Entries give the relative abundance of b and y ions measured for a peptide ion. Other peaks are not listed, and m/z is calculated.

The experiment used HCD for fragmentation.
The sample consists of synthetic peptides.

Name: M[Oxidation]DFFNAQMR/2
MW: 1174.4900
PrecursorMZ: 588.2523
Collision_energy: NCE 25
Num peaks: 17
175.119 96 y1
263.070 596 b2
306.159 157 y2
383.687 10 y6(2+)
410.138 615 b3
434.218 211 y3
457.221 50 y7(2+)
505.255 307 y4
557.206 68 b4
619.298 691 y5
671.249 39 b5
742.286 43 b6
766.366 999 y6
870.345 16 b7
913.435 531 y7
1001.386 14 b8
1028.462 185 y8

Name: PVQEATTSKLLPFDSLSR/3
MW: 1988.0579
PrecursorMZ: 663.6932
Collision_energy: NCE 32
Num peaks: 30
175.119 48 y1
197.128 186 b2
262.151 7 y2
325.187 132 b3
411.211 235 y7(2+)
454.230 66 b4
462.267 118 y4
467.753 31 y8(2+)
471.748 26 b9(2+)
525.267 45 b5
528.290 107 b10(2+)
577.294 67 y5
584.832 40 b11(2+)
626.314 33 b6
724.362 85 y6
727.362 25 b7
732.906 45 y13(2+)
768.425 60 y14(2+)
814.394 29 b8
821.415 999 y7
832.946 65 y15(2+)
896.976 195 y16(2+)
934.499 172 y8
942.489 58 b9
946.510 77 y17(2+)
1047.583 114 y9
1055.573 43 b10
1168.657 35 b11
1175.678 8 y10
1262.710 12 y11

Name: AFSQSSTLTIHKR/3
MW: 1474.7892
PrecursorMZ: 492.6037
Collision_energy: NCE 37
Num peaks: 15
175.119 999 y1
219.113 307 b2
220.640 54 y3(2+)
303.214 179 y2
327.706 78 y5(2+)
440.273 389 y3
478.288 64 y8(2+)
521.804 156 y9(2+)
553.357 242 y4
629.349 197 y11(2+)
654.405 649 y5
767.489 216 y6
868.536 260 y7
955.568 261 y8
1042.600 509 y9

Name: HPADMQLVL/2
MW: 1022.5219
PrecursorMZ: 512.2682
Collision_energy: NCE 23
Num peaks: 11
132.102 100 y1
231.170 159 y2
235.119 10 b2
340.645 160 b6(2+)
344.254 9 y3
397.187 395 b7(2+)
446.721 136 b8(2+)
552.224 14 b5
680.282 434 b6
793.366 999 b7
892.435 170 b8

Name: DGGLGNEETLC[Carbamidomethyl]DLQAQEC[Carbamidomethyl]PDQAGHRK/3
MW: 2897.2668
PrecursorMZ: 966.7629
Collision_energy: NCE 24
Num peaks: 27
173.056 53 b2
230.077 531 b3
303.214 42 y2
343.161 127 b4
400.183 80 b5
454.738 111 y8(2+)
514.226 51 b6
534.754 130 y9(2+)
599.275 120 y10(2+)
643.268 127 b7
663.304 77 y11(2+)
696.390 178 y6
698.823 205 y12(2+)
762.852 140 y13(2+)
772.311 95 b8
819.394 167 y14(2+)
876.908 133 y15(2+)
908.470 71 y8
956.923 488 y16(2+)
1013.465 349 y17(2+)
1063.989 606 y18(2+)
1068.500 56 y9
1128.510 698 y19(2+)
1193.031 426 y20(2+)
1250.053 383 y21(2+)
1278.564 999 y22(2+)
1363.616 39 y24(2+)

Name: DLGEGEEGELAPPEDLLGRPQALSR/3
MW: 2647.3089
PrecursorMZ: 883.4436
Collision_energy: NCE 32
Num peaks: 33
175.119 33 y1
229.118 91 b2
262.151 8 y2
286.140 80 b3
375.235 3 y3
415.182 32 b4
442.757 11 y8(2+)
446.272 4 y4
472.204 15 b5
499.299 7 y9(2+)
555.841 158 y10(2+)
601.246 28 b6
613.354 51 y11(2+)
671.383 43 y6
677.875 8 y12(2+)
726.402 48 y13(2+)
730.289 25 b7
774.928 999 y14(2+)
787.310 9 b8
810.447 406 y15(2+)
866.989 301 y16(2+)
916.353 21 b9
931.510 88 y17(2+)
960.021 361 y18(2+)
1024.542 203 y19(2+)
1029.437 12 b10
1089.063 51 y20(2+)
1110.674 20 y10
1117.574 178 y21(2+)
1182.095 11 y22(2+)
1210.606 47 y23(2+)
1451.797 4 y13
1548.849 4 y14

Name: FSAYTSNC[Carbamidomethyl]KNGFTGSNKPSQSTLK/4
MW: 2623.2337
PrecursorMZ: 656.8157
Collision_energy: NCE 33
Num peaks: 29
147.113 218 y1
235.108 578 b2
260.197 102 y2
306.145 80 b3
545.299 82 y10(2+)
573.809 64 y11(2+)
618.644 79 y17(3+)
624.333 214 y12(2+)
656.658 248 y18(3+)
663.367 70 y6
685.669 125 y19(3+)
719.352 655 y20(3+)
726.378 110 y14(2+)
760.420 999 y7
773.706 546 y21(3+)
783.400 139 y15(2+)
797.385 467 y22(3+)
826.396 616 y23(3+)
826.717 404 b23(3+)
847.447 171 y16(2+)
888.515 100 y8
927.462 97 y17(2+)
984.484 157 y18(2+)
1002.558 71 y9
1028.000 155 y19(2+)
1078.524 250 y20(2+)
1089.590 66 y10
1146.611 118 y11
1247.659 82 y12

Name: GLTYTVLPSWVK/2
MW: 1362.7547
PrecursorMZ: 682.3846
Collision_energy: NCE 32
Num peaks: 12
147.113 129 y1
171.113 145 b2
246.181 49 y2
272.160 174 b3
432.261 132 y3
519.293 38 y4
536.271 34 b5
616.345 999 y5
729.429 418 y6
828.498 247 y7
929.545 384 y8
1092.609 186 y9

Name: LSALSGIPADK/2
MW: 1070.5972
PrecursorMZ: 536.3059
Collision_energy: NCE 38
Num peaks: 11
147.113 290 y1
201.123 241 b2
262.140 165 y2
272.160 108 b3
333.177 46 y3
430.230 999 y4
600.335 71 y6
687.367 252 y7
800.451 85 y8
871.488 54 y9
958.520 44 y10

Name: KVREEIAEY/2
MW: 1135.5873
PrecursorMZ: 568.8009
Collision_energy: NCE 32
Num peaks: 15
182.081 870 y1
311.124 74 y2
321.682 88 b5(2+)
378.224 190 b6(2+)
382.161 40 y3
384.272 51 b3
413.743 323 b7(2+)
478.264 495 b8(2+)
513.314 49 b4
642.357 623 b5
755.441 570 b6
826.478 999 b7
909.431 71 y7
955.521 828 b8
1008.500 106 y8

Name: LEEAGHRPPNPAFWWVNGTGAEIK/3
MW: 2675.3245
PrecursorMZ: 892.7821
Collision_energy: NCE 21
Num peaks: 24
147.113 471 y1
243.134 375 b2
260.197 393 y2
397.201 264 b7(2+)
551.275 393 b10(2+)
635.320 944 b12(2+)
708.855 999 b13(2+)
788.401 519 y14(2+)
789.410 872 y8
793.395 477 b7
801.894 769 b14(2+)
888.479 868 y9
894.934 820 b15(2+)
942.476 453 y17(2+)
944.468 650 b16(2+)
1001.490 340 b17(2+)
1020.526 291 y18(2+)
1074.558 558 y10
1089.056 320 y19(2+)
1117.566 467 y20(2+)
1209.075 378 b22(2+)
1217.606 534 y22(2+)
1260.637 497 y11
1265.617 247 b23(2+)

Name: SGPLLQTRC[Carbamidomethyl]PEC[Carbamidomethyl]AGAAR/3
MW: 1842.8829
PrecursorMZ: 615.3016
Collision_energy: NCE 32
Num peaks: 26
145.061 29 b2
175.119 53 y1
242.114 154 b3
246.156 7 y2
303.145 5 y6(2+)
355.198 65 b4
374.215 32 y4
416.193 23 y8(2+)
445.252 41 y5
468.282 37 b5
496.208 10 y9(2+)
507.263 4 b9(2+)
574.258 78 y10(2+)
605.282 90 y6
620.311 5 b11(2+)
624.782 307 y11(2+)
688.812 851 y12(2+)
734.325 21 y7
745.354 999 y13(2+)
801.896 343 y14(2+)
831.378 81 y8
850.422 116 y15(2+)
853.489 8 b8
878.933 12 y16(2+)
991.408 36 y9
1013.520 15 b9

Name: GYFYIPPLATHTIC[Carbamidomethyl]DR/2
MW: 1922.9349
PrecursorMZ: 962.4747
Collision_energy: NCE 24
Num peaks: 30
175.119 10 y1
221.092 11 b2
368.160 192 b3
450.177 6 y3
531.224 251 b4
543.772 4 y9(2+)
563.261 4 y4
592.298 12 y10(2+)
640.824 846 y11(2+)
644.308 143 b5
664.308 8 y5
697.366 60 y12(2+)
741.361 12 b6
778.898 15 y13(2+)
801.367 9 y6
852.432 20 y14(2+)
902.415 20 y7
933.964 3 y15(2+)
951.497 3 b8
973.452 18 y8
1022.535 6 b9
1086.536 4 y9
1183.589 55 y10
1260.641 4 b11
1280.642 999 y11
1361.689 3 b12
1393.726 46 y12
1474.773 3 b13
1556.789 12 y13
1749.830 3 b15

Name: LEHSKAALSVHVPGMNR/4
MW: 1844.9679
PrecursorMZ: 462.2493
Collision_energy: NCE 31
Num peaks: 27
175.119 67 y1
243.134 100 b2
287.642 446 y5(2+)
289.162 11 y2
333.682 11 b6(2+)
369.201 55 b7(2+)
380.193 56 b3
391.884 70 b11(3+)
405.706 13 y7(2+)
420.202 34 y3
425.743 41 b8(2+)
457.258 31 b13(3+)
469.259 41 b9(2+)
477.224 252 y4
498.756 15 y9(2+)
518.793 60 b10(2+)
555.298 18 y10(2+)
574.277 999 y5
587.322 332 b11(2+)
636.857 54 b12(2+)
666.357 35 b6
673.345 60 y6
737.394 38 b7
810.404 16 y7
850.478 18 b8
937.510 32 b9
1036.579 77 b10